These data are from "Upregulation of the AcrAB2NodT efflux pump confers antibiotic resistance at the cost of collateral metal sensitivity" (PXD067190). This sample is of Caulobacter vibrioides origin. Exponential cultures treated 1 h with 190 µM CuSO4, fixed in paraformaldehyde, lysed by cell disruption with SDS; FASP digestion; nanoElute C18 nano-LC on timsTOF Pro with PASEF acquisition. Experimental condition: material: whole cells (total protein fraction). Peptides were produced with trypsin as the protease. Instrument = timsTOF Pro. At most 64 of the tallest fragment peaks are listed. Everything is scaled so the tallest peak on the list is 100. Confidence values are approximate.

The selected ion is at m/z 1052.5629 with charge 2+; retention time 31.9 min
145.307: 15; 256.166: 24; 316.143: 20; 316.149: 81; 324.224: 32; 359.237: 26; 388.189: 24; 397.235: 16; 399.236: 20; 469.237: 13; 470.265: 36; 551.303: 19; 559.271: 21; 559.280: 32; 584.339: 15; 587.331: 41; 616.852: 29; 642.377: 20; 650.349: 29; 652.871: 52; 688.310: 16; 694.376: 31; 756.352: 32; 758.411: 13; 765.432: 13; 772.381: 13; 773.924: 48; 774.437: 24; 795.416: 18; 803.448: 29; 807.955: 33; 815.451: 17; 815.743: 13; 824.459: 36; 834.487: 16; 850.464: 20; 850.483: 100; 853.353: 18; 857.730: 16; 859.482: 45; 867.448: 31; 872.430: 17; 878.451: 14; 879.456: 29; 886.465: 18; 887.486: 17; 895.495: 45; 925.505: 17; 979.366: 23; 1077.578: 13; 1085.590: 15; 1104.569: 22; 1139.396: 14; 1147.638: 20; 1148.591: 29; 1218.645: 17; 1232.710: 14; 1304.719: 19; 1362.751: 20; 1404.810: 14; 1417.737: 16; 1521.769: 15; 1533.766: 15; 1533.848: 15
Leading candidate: ALADVLGGTLHALALETAAPAE
Confidence: 0.90
Formula: C93H154N24O31; Calculated monoisotopic mass: 2103.1212 Da; Mass error: -4.7 ppm; Bond coverage: 8 of 21; Source protein: BolA family transcriptional regulator (CA606_09820, A0A290MKU7); Residues: 77-98; Organism: Caulobacter vibrioides; Observed mass: 2103.111 Da; Residues whose order the peaks leave open: A1-A3, D4-V5, G7-L13, A14-L15, T17-A18, P20-E22
Assigned peaks:
145.307: 15 <?>; 256.166: 24 <b_3>; 316.143: 20 <?>; 316.149: 81 <y_3>; 324.224: 32 <?>; 359.237: 26 <?>; 388.189: 24 <?>; 397.235: 16 <?>; 399.236: 20 <?>; 469.237: 13 <?>; 470.265: 36 <b_5>; 551.303: 19 <b_12-H2O^2>; 559.271: 21 <y_6>; 559.280: 32 <?>; 584.339: 15 <?>; 587.331: 41 <?>; 616.852: 29 <b_13^2>; 642.377: 20 <?>; 650.349: 29 <?>; 652.871: 52 <?>; 688.310: 16 <y_7>; 694.376: 31 <?>; 756.352: 32 <?>; 758.411: 13 <?>; 765.432: 13 <?>; 772.381: 13 <?>; 773.924: 48 <?>; 774.437: 24 <?>; 795.416: 18 <?>; 803.448: 29 <?>; 807.955: 33 <?>; 815.451: 17 <?>; 815.743: 13 <?>; 824.459: 36 <?>; 834.487: 16 <?>; 850.464: 20 <b_18-H2O^2>; 850.483: 100 <?>; 853.353: 18 <?>; 857.730: 16 <?>; 859.482: 45 <b_18^2>; 867.448: 31 <?>; 872.430: 17 <y_9>; 878.451: 14 <?>; 879.456: 29 <?>; 886.465: 18 <?>; 887.486: 17 <?>; 895.495: 45 <?>; 925.505: 17 <?>; 979.366: 23 <?>; 1077.578: 13 <?>; 1085.590: 15 <?>; 1104.569: 22 <?>; 1139.396: 14 <?>; 1147.638: 20 <?>; 1148.591: 29 <?>; 1218.645: 17 <?>; 1232.710: 14 <b_13>; 1304.719: 19 <?>; 1362.751: 20 <?>; 1404.810: 14 <?>; 1417.737: 16 <?>; 1521.769: 15 <y_16>; 1533.766: 15 <?>; 1533.848: 15 <?>